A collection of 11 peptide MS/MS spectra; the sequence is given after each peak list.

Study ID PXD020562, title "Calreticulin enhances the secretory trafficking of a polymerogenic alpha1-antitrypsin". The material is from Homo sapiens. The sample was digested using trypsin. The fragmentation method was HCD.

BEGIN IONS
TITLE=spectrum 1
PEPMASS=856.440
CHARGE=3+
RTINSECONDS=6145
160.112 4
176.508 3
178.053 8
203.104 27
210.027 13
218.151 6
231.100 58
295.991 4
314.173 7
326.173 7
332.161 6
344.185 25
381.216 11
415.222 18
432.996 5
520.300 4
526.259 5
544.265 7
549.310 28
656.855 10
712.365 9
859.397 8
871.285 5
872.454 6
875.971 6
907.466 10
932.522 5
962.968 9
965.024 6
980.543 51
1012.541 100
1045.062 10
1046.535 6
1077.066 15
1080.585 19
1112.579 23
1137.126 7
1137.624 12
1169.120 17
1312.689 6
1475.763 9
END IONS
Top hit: TELAEPIAIRPTSETVM[+15.9949]YPAYAK
Estimated confidence: high
Chemical formula: C115H183N27O37S | Theoretical neutral mass: 2566.2989 Da | Cleavages seen: 10 of 22 | Order not fixed by the main ion series: T1-E2, P6-I7, A8-V16, P19-A20, A22-K23
Peak identities: 218.151 y2, 381.216 y3, 549.310 y5, 712.365 y6, 859.397 y7, 907.466 y16^2+, 1012.541 y18^2+, 1077.066 y19^2+, 1112.579 y20^2+, 1169.120 y21^2+, 231.100 b2, 344.185 b3, 415.222 b4, 544.265 b5, 980.543 y18-CH4SO^2+, 1045.062 y19-CH4SO^2+, 1080.585 y20-CH4SO^2+, 1137.126 y21-CH4SO^2+, 326.173 b3-H2O, 526.259 b5-H2O, 203.104 a2, 314.173 int(ELA), 332.161 int(YPA), 1137.624 y21-CH4SO^2+ isotope

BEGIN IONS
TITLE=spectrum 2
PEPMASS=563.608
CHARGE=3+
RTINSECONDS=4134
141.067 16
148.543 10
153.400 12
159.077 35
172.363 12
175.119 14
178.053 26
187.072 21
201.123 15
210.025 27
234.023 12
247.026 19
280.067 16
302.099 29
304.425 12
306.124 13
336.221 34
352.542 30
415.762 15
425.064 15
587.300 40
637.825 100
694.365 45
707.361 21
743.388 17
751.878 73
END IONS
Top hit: GEDLTEEEDGGIIRR
Estimated confidence: high
Chemical formula: C68H113N21O29 | Theoretical neutral mass: 1687.8013 Da | Cleavages seen: 6 of 14 | Order not fixed by the main ion series: G1-E2, E6-D9, G10-R14
Peak identities: 175.119 y1, 336.221 y6^2+, 587.300 y10^2+, 637.825 y11^2+, 694.365 y12^2+, 751.878 y13^2+, 187.072 b2, 302.099 b3, 159.077 a2

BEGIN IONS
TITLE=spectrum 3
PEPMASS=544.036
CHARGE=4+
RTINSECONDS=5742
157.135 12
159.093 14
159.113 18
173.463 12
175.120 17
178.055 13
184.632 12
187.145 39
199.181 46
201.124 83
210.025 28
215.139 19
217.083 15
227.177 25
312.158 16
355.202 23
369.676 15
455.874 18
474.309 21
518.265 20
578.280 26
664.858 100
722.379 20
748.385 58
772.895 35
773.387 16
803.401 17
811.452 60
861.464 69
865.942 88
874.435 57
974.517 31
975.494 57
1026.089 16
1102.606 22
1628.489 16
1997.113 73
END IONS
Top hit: LTDISVTDPEKYPHMLSVK
Estimated confidence: high
Chemical formula: C97H157N23O31S | Theoretical neutral mass: 2172.1137 Da | Cleavages seen: 7 of 18 | Order not fixed by the main ion series: L1-T2, D3-I4, S5-V6, T7-D8, P9-E10, P13-K19
Peak identities: 811.452 y7, 974.517 y8, 1102.606 y9, 664.858 y11^2+, 772.895 y13^2+, 865.942 y15^2+, 215.139 b2, 312.158 b3-H2O, 187.145 a2, 355.202 int(PEK), 518.265 int(PEKY)

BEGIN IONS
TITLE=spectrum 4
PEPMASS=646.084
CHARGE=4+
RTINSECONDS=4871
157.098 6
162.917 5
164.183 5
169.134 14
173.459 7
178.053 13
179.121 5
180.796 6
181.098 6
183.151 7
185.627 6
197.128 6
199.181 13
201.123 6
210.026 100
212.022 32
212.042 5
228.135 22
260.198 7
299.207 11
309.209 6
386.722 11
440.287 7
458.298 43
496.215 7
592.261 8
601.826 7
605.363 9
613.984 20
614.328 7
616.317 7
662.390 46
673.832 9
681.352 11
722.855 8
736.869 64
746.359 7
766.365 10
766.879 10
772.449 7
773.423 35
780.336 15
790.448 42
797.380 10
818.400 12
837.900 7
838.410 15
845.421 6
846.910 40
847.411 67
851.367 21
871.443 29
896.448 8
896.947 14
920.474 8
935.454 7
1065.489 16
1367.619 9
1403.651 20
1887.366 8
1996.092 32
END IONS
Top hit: VGAVDADKHHSLGGQYGVQGFPTIK
Estimated confidence: high
Chemical formula: C115H177N33O35 | Theoretical neutral mass: 2580.3085 Da | Cleavages seen: 10 of 24 | Order not fixed by the main ion series: V1-G2, V4-Q15, P22-T23, I24-K25
Peak identities: 260.198 y2, 458.298 y4, 605.363 y5, 662.390 y6, 790.448 y7, 157.098 b2, 228.135 b3, 736.869 b15^2+, 818.400 b16^2+, 846.910 b17^2+, 896.448 b18^2+, 440.287 y4-H2O, 773.423 y7-NH3, 386.722 y7-H2O^2+, 837.900 b17-H2O^2+, 847.411 b17^2+ isotope, 896.947 b18^2+ isotope

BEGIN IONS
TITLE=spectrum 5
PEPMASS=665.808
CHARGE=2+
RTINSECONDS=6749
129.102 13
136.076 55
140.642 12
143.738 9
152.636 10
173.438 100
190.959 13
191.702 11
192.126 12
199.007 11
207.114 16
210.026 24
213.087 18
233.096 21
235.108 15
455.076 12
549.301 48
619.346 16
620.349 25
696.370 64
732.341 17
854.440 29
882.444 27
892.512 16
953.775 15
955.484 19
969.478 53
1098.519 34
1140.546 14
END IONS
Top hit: MTESWFSSLSR
Estimated confidence: very high
Chemical formula: C58H87N15O19S | Theoretical neutral mass: 1329.6023 Da | Cleavages seen: 5 of 10 | Order not fixed by the main ion series: M1-T2, S7-R11
Peak identities: 549.301 y5, 696.370 y6, 882.444 y7, 969.478 y8, 1098.519 y9, 233.096 b2

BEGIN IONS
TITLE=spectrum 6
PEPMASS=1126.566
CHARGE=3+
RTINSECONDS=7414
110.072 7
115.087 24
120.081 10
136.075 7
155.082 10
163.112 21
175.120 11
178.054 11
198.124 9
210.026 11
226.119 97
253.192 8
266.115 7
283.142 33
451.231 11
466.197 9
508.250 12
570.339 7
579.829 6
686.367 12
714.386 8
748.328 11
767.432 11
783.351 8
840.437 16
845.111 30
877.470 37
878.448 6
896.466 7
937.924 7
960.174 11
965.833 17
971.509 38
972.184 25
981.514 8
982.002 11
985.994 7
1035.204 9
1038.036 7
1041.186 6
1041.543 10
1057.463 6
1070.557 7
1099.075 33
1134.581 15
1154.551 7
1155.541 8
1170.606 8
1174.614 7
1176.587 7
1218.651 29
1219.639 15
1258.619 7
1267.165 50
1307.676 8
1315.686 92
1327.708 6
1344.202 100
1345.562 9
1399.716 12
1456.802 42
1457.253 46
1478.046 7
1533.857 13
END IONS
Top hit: [-17.0265]-QEPQPQGPPPAAGAVASYDYLVIGGGSGGLASARR
Estimated confidence: high
Chemical formula: C148H229N43O48 | Theoretical neutral mass: 3376.6800 Da | Cleavages seen: 11 of 34 | Order not fixed by the main ion series: Q1-Q4, P5-Q6, P10-A11, A14-D19, Y20-V22, I23-R34
Peak identities: 175.120 y1, 579.829 y13^2+, 1533.857 y16, 767.432 y16^2+, 1070.557 y22^2+, 1099.075 y23^2+, 1134.581 y24^2+, 1218.651 y26^2+, 1267.165 y27^2+, 1315.686 y28^2+, 1344.202 y29^2+, 466.197 b4, 748.328 b7, 971.509 y11-NH3, 1399.716 y30-NH3^2+, 283.142 int(PQG), 451.231 int(PQPQ), 508.250 int(PQPQG), 136.075 Imm-Y

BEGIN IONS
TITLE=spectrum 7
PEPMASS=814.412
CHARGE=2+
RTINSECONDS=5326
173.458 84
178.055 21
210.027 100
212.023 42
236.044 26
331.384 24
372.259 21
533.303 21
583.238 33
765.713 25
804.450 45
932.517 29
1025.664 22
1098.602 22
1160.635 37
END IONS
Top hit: [-17.0265]-QEVQDLQASLKEEK
Estimated confidence: high
Chemical formula: C69H114N18O27 | Theoretical neutral mass: 1626.8101 Da | Cleavages seen: 5 of 13 | Order not fixed by the main ion series: Q1-Q4, A8-L10, K11-K14
Peak identities: 533.303 y4, 804.450 y7, 932.517 y8, 1160.635 y10, 583.238 b5

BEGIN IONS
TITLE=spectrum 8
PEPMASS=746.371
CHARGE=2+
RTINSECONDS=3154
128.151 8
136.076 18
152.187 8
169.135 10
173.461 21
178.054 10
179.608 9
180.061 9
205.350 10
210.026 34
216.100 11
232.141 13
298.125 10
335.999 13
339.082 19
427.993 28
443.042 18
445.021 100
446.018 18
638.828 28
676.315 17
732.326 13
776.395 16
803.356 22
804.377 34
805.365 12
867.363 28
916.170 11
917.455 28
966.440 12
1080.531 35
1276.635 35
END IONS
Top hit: SQPVYIQYSNHR
Estimated confidence: high
Chemical formula: C66H98N20O20 | Theoretical neutral mass: 1490.7266 Da | Cleavages seen: 5 of 11 | Order not fixed by the main ion series: S1-Q2, P3-V4, Y8-R12
Peak identities: 676.315 y5, 804.377 y6, 917.455 y7, 1080.531 y8, 1276.635 y10, 638.828 y10^2+, 216.100 b2, 136.076 Imm-Y

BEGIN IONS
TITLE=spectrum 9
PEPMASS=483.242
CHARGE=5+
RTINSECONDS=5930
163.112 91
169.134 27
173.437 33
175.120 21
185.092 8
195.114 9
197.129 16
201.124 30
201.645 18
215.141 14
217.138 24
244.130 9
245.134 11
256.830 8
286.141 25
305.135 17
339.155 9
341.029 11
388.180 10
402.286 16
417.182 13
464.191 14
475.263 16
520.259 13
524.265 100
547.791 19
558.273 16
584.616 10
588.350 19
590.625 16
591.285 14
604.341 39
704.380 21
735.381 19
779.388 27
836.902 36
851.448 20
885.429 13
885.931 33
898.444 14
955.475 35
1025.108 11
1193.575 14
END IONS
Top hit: IMGLDLPDGGHLTHGYMSDVKR
Estimated confidence: very high
Chemical formula: C104H166N30O32S2 | Theoretical neutral mass: 2411.1726 Da | Cleavages seen: 11 of 21 | Order not fixed by the main ion series: I1-M2, G3-L6, G9-L12, T13-H14, S18-D19, V20-K21
Peak identities: 175.120 y1, 402.286 y3, 201.645 y3^2+, 604.341 y5, 735.381 y6, 898.444 y7, 955.475 y8, 1193.575 y10, 779.388 y14^2+, 836.902 y15^2+, 558.273 y15^3+, 885.429 y16^2+, 590.625 y16^3+, 245.134 b2, 217.138 a2, 286.141 int(GLD), 417.182 int(MGLD), 464.191 int(PDGGH)

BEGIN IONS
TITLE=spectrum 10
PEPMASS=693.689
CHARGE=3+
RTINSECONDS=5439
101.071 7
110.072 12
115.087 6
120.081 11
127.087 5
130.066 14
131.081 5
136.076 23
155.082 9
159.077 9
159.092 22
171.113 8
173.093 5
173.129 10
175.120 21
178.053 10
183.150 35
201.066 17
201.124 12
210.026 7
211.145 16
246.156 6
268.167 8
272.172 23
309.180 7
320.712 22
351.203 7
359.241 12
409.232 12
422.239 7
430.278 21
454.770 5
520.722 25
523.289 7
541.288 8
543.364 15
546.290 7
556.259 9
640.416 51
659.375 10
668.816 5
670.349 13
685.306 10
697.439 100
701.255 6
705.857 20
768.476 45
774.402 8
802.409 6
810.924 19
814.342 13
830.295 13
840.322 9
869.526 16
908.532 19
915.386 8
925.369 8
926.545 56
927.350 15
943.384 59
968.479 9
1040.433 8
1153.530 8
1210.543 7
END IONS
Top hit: ISMSHEEEPLGTAGPLALAR
Estimated confidence: very high
Chemical formula: C89H147N25O30S | Theoretical neutral mass: 2078.0466 Da | Cleavages seen: 16 of 19 | Order not fixed by the main ion series: I1-S2, M3-H5
Peak identities: 175.120 y1, 246.156 y2, 359.241 y3, 430.278 y4, 543.364 y5, 640.416 y6, 320.712 y6^2+, 697.439 y7, 768.476 y8, 869.526 y9, 926.545 y10, 201.124 b2, 556.259 b5, 685.306 b6, 814.342 b7, 943.384 b8, 1040.433 b9, 520.722 b9^2+, 1153.530 b10, 1210.543 b11, 908.532 y10-H2O, 454.770 y10-H2O^2+, 925.369 b8-H2O, 173.129 a2, 915.386 a8, 127.087 int(GP-CO), 131.081 int(GT-CO), 155.082 int(GP), 159.077 int(GT), 171.113 int(LG), 173.093 int(TA), 183.150 int(PL-CO), 211.145 int(PL), 268.167 int(PLG), 110.072 Imm-H

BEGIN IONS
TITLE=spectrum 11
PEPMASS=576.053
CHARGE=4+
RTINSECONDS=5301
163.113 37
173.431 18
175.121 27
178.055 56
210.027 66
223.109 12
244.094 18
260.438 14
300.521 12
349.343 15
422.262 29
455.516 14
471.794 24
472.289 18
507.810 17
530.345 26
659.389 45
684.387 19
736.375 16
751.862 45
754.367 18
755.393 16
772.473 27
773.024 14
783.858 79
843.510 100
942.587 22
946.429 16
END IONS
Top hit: VKEFYSYQNEAVAIENIKR
Estimated confidence: high
Chemical formula: C104H161N27O32 | Theoretical neutral mass: 2300.1801 Da | Cleavages seen: 6 of 18 | Order not fixed by the main ion series: V1-A11, N16-K18
Peak identities: 175.121 y1, 530.345 y4, 659.389 y5, 772.473 y6, 843.510 y7, 422.262 y7^2+, 942.587 y8, 471.794 y8^2+, 736.375 b6-H2O, 244.094 int(NE)